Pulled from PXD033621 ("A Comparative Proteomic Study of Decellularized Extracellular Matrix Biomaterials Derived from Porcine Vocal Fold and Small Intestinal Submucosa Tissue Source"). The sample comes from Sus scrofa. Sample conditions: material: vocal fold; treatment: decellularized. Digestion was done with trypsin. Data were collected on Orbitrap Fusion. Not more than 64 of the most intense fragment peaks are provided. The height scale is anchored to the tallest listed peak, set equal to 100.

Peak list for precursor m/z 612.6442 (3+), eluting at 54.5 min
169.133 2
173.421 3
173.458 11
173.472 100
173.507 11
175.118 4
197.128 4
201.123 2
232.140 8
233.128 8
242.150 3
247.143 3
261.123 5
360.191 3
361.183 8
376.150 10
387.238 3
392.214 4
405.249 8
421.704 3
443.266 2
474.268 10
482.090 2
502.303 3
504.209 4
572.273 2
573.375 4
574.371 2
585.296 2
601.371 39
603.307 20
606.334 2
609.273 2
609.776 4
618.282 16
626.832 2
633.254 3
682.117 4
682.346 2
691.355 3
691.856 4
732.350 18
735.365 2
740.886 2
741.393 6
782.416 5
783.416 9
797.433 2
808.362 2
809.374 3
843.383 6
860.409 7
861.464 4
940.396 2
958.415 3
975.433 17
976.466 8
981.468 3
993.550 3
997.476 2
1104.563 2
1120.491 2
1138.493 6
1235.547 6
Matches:
1) KIYPVPYDQEELEGR, probability 99%
Modified residues: none
Intensity explained: 53%
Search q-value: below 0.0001
Precursor neutral mass: 1834.911 Da
Order not shown by the fragments: K1-Y3
Annotation: 175.118 y1; 232.140 y2; 361.183 y3; 474.268 y4; 603.307 y5; 732.350 y6; 860.409 y7; 975.433 y8; 1138.493 y9; 1235.547 y10; 618.282 y10^2+; 405.249 b3; 502.303 b4; 601.371 b5; 1104.563 b9; 585.296 y5-18; 843.383 y7-17; 421.704 y7-18^2+; 958.415 y8-17; 1120.491 y9-18; 609.273 y10-18^2+; 387.238 b3-18; 573.375 a5; 169.133 internal-PV-28; 197.128 internal-PV; 233.128 internal-YP-28; 261.123 internal-YP; 360.191 internal-YPV; 376.150 internal-PYD; 504.209 internal-PYDQ; 572.273 internal-PVPYD; 633.254 internal-PYDQE